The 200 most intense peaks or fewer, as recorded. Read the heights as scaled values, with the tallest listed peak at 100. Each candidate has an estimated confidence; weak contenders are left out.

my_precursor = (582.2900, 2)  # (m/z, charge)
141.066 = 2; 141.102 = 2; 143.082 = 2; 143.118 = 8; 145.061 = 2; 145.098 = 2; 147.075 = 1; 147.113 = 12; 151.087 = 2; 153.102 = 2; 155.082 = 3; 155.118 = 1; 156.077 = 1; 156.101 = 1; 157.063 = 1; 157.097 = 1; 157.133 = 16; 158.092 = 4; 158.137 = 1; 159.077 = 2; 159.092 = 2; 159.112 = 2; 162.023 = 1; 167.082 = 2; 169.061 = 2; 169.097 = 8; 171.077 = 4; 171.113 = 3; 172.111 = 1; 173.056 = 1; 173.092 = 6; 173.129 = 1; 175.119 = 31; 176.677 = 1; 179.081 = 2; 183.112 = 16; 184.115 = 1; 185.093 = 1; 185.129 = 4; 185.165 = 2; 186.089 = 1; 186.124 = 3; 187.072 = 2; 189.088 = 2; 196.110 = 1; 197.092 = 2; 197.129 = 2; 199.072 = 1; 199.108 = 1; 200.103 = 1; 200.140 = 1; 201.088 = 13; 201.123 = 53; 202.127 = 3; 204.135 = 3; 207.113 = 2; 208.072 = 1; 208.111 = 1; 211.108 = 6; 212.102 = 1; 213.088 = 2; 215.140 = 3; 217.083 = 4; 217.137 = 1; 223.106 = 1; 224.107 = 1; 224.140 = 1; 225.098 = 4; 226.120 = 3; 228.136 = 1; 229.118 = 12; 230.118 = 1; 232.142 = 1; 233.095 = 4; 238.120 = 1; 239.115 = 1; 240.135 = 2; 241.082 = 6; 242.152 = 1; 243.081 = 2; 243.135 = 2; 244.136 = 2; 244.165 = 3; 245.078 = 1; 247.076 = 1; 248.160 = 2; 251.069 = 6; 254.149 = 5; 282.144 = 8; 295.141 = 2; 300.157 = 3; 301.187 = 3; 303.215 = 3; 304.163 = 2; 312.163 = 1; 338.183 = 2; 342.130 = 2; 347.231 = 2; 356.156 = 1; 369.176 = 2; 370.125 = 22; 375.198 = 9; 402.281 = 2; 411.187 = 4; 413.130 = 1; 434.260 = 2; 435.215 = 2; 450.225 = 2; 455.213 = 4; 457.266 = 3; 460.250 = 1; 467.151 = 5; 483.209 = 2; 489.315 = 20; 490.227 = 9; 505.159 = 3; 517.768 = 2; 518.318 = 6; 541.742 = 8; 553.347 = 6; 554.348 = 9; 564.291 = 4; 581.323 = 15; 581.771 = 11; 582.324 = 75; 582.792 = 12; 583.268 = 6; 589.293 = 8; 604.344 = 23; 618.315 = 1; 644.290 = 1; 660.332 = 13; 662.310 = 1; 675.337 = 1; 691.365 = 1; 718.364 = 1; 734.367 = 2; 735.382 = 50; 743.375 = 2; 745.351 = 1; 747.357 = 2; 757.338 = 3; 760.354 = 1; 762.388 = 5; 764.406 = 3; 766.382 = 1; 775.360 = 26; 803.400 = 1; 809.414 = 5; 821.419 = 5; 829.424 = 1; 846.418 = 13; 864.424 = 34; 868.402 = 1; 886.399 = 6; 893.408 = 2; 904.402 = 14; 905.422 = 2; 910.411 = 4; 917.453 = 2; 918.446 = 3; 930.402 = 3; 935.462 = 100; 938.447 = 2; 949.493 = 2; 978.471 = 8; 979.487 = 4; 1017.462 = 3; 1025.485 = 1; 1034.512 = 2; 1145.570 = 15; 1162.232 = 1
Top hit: EVAEMDSVKR - 99%
Mods: none; Formula: C47H82N14O18S; Calculated mass: 1162.5652 Da; Intensity explained: 41%; Bond coverage: 9 of 9; Species: Homo sapiens; Observed mass: 1162.565 Da; Order not shown by the fragments: none
Fragment matches:
- 935.462: y8
- 201.123: a2
- 735.382: y6
- 864.424: y7
- 175.119: y1
- 604.344: y5
- 489.315: y4
- 201.088: internal AE
- 846.418: y7-H2O
- 229.118: b2
- 282.144: b3-H2O
- 143.118: internal VA-CO
- 211.108: b2-H2O
- 173.092: internal AE-CO
- 158.092: y1-NH3
- 411.187: b4-H2O
- 300.157: b3
- 171.113: internal VA
- 303.215: y2
- 202.127: a2 isotope
- 917.453: y8-H2O
- 517.768: y9²⁺
- 402.281: y3
- 247.076: internal MD

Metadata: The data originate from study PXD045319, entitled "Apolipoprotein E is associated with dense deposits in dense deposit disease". Organism: Homo sapiens. The protease here was trypsin.